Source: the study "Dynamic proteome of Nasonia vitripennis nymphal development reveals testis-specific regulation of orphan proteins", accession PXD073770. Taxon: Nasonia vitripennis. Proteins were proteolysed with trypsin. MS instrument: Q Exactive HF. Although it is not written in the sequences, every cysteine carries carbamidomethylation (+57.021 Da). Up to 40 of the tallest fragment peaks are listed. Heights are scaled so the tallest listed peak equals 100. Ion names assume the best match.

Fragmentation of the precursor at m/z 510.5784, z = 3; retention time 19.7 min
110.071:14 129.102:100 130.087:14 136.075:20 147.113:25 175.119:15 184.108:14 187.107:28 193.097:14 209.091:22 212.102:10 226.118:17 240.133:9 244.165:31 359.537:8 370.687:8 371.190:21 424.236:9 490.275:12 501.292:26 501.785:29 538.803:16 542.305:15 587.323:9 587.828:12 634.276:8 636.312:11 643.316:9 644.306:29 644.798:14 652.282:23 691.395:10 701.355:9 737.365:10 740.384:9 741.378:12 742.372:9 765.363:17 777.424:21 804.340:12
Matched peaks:
mz,ion
129.102,y1-H2O+
130.087,y1-NH3+
136.075,immonium Y
147.113,y1+
634.276,b6-H2O+
636.312,y5+
652.282,b6+
701.355,y6-CH4SO+
765.363,b7+
Matches:
#1 YRGMGSIEAM[Oxidation]DRK | 0.90
Error: +0.5 ppm | Bonds covered: 4 of 12 | Protein match: Inosine-5'-monophosphate dehydrogenase (A0A7M7T9R4) | Residues: 417-429 | Taxon: Nasonia vitripennis | Observed mass: 1528.713 Da | Order not shown by the fragments: Y1-S6, A9-R12